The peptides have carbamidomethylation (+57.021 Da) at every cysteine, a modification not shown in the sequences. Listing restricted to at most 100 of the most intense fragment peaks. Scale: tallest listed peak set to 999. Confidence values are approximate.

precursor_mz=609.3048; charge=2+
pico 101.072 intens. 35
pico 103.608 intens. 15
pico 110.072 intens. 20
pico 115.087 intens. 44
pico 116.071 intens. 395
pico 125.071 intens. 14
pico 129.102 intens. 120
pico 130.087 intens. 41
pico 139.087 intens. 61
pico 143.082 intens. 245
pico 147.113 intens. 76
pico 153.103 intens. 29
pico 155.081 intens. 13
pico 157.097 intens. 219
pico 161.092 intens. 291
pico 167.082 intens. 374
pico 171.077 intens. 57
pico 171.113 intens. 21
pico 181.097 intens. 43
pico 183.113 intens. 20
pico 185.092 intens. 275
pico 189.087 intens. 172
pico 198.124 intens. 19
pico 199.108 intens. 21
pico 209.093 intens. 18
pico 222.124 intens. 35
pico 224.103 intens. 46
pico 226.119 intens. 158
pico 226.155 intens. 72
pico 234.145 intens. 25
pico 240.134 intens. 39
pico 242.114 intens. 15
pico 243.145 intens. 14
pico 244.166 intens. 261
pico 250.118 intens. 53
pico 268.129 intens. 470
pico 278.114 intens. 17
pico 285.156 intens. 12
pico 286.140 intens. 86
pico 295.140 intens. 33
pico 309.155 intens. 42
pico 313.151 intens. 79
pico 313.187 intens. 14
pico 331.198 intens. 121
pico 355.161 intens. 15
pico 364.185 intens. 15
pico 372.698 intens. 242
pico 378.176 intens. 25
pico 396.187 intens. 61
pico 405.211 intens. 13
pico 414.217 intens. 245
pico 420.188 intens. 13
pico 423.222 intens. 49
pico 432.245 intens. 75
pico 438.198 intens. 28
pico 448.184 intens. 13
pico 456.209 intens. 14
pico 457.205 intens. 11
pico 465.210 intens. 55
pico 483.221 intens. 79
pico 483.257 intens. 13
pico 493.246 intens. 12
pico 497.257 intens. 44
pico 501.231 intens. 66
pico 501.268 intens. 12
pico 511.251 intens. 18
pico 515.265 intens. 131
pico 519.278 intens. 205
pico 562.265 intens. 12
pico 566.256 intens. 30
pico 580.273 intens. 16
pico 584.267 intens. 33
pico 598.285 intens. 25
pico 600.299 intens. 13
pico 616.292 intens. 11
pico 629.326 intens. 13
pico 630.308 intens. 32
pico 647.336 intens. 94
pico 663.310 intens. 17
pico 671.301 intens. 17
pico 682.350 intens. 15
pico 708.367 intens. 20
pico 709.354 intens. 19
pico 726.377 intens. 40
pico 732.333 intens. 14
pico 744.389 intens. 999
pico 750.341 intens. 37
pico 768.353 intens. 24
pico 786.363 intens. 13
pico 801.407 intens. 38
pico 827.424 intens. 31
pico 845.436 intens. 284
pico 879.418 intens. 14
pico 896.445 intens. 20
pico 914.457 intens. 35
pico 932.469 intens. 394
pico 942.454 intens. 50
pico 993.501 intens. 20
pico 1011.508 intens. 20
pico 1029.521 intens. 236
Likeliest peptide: STPSTPQSTSPK
How sure: confident, 99%
Mods: none
Chemical formula: C50H84N14O21
Theoretical neutral mass: 1216.5935 Da
Explained intensity: 77%
Bonds covered: 10 of 11
From protein: Mucin-2 (Muc2, Q80Z19)
Residues: 3788-3799
Species: Mus musculus
Residues the ladder does not order: S1-T2
Peaks accounted for:
  101.072 Imm-Q
  129.102 y1-H2O
  130.087 y1-NH3
  147.113 y1
  157.097 int(PS-CO)
  161.092 a2
  167.082 int(PS-H2O)
  171.077 b2-H2O
  171.113 int(TP-CO)
  181.097 int(TP-H2O)
  185.092 int(PS)
  189.087 b2
  198.124 int(PQ-CO)
  199.108 int(TP)
  226.119 int(PQ)
  226.155 y2-H2O
  244.166 y2
  268.129 b3-H2O
  286.140 b3
  295.140 int(PQS-H2O)
  313.151 int(PQS)
  313.187 y3-H2O
  331.198 y3
  355.161 b4-H2O
  364.185 y7-NH3++
  372.698 y7++
  414.217 y8-H2O++
  423.222 y8++
  432.245 y4
  456.209 b5-H2O
  501.231 int(PQSTS)
  501.268 y5-H2O
  511.251 int(PSTPQ)
  515.265 y10++
  519.278 y5
  598.285 int(PSTPQS)
  600.299 parent-H2O++
  629.326 y6-H2O
  630.308 y6-NH3
  647.336 y6
  726.377 y7-H2O
  744.389 y7
  768.353 b8-H2O
  786.363 b8
  827.424 y8-H2O
  845.436 y8
  914.457 y9-H2O
  932.469 y9
  1011.508 y10-H2O
  1029.521 y10

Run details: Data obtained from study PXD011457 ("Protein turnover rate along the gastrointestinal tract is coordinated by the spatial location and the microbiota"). This one is from Mus musculus. Experimental condition: fraction: SAX fraction pH 11. The protease used was trypsin. Fragmentation | HCD.